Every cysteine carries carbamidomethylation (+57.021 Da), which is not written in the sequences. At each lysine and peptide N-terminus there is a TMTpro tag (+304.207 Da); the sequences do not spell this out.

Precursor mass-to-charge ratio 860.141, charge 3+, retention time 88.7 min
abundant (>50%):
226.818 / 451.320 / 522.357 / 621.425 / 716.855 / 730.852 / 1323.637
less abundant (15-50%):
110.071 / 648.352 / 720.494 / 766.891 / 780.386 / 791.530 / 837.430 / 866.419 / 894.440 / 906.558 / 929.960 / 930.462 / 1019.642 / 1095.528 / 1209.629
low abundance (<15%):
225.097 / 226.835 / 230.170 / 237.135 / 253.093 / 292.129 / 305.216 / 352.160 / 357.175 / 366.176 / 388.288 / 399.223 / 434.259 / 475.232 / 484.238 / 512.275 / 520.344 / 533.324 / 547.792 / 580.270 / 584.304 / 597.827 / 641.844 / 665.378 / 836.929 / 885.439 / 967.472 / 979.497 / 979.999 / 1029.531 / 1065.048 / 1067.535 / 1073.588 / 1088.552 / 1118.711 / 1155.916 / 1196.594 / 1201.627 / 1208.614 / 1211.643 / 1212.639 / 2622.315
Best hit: EVDW(diox)TQLDHVIDAVVAK - highly likely
Modifications: dioxidation on W4 | Chemical formula: C103[13C]14H186N24[15N]4O36 | Theoretical neutral mass: 2577.3936 Da | Explained intensity: 68% | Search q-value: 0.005
Fragment ions:
mz,ion
451.320,y1 +K
522.357,y2 +A
621.425,y3 +V
720.494,y4 +V
791.530,y5 +A
906.558,y6 +D
1019.642,y7 +I
1118.711,y8 +V
434.259,b1 +E
533.324,b2 +V
648.352,b3 +D
866.419,b4 +W(diox)
967.472,b5 +T
1095.528,b6 +Q
1208.614,b7 +L
1323.637,b8 +D
730.852,b9^2+ +H
780.386,b10^2+ +V
836.929,b11^2+ +I
894.440,b12^2+ +D
929.960,b13^2+ +A
979.497,b14^2+ +V
885.439,b12-18^2+
1067.535,a6
225.097,DH-28 internal
237.135,HV internal
253.093,DH internal
352.160,DHV internal
357.175,QLD internal
366.176,LDH internal
399.223,VIDA internal
110.071,imm(H)
305.216,tag ion
979.999,b14^2+ iso1

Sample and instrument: Peptides were generated by digestion with trypsin. The spectra were recorded on Orbitrap Fusion Lumos.